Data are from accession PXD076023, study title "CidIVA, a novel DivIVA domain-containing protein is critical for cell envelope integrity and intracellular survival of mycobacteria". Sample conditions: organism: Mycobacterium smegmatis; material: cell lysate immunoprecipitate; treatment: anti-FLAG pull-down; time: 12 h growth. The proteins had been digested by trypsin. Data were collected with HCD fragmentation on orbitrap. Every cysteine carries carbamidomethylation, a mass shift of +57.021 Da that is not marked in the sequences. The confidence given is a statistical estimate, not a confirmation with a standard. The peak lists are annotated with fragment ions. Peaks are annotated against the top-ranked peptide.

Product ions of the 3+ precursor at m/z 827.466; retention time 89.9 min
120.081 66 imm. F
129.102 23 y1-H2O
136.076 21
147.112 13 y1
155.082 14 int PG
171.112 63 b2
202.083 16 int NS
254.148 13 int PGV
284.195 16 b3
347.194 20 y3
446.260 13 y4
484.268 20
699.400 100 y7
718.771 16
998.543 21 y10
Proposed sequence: VALEAPLKQIAFNSGLEPGVVAEK
P(correct): 90%
Modified residues: none
Matched intensity: 87%
Bond coverage: 7 of 23
Precursor neutral mass: 2479.376 Da